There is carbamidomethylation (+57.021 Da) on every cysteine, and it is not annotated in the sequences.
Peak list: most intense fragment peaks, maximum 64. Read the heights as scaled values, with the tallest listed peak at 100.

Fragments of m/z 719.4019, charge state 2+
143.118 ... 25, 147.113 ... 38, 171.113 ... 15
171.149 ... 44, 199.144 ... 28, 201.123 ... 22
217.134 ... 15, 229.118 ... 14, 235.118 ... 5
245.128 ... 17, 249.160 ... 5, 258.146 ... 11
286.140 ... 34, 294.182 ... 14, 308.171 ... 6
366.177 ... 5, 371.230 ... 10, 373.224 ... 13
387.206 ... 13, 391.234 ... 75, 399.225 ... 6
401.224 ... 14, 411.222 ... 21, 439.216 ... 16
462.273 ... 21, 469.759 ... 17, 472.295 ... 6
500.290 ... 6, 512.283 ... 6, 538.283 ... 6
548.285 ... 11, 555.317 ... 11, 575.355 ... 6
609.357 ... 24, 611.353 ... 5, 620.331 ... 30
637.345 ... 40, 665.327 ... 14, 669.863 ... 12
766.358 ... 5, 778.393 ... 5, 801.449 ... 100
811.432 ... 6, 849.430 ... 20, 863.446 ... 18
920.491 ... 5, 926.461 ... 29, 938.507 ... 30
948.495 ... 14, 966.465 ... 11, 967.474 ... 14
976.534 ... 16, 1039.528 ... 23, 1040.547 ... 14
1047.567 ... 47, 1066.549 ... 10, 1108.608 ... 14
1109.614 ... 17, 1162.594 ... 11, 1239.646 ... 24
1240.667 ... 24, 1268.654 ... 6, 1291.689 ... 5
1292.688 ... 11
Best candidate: VVMGLHPEIAPFK [very high]
Modifications: none
Molecular formula: C68H108N16O16S
Calculated mass: 1436.7850 Da
Mass error: +3.0 ppm
Intensity explained: 69%
Bonds covered: 11 of 12
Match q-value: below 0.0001
Source protein: Glycine--tRNA ligase (glyQS, Q6MNT9)
Residues: 338-350
Organism: Bdellovibrio bacteriovorus
Observed mass: 1436.789 Da
Fragment ions: 801.45 (y7), 391.23 (y3), 1047.57 (b10), 171.15 (a2), 637.35 (b6), 147.11 (y1), 620.33 (y11++), 938.51 (y8), 199.14 (b2), 143.12 (internal GL-CO), 609.36 (a6), 1239.65 (y11), 411.22 (internal PEIA), 462.27 (y4), 863.45 (b8), 469.76 (y8++), 1109.61 (y10 isotope), 245.13 (internal PF), 976.53 (b9), 439.22 (internal MGLH), 217.13 (internal PF-CO), 171.11 (internal GL), 294.18 (y2), 1108.61 (y10), 401.22 (y7++), 373.22 (y3-H2O), 387.21 (b4), 669.86 (y12++), 472.30 (a5), 308.17 (internal GLH), 575.36 (y5), 500.29 (b5), 1291.69 (b12), 235.12 (internal HP), 920.49 (y8-H2O)

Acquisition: Sample details: organism: Bdellovibrio bacteriovorus; material: cells; extract: whole cell extract; method: Q Exactive, HCD, 120 min gradient. The protease used was trypsin. These are HCD spectra.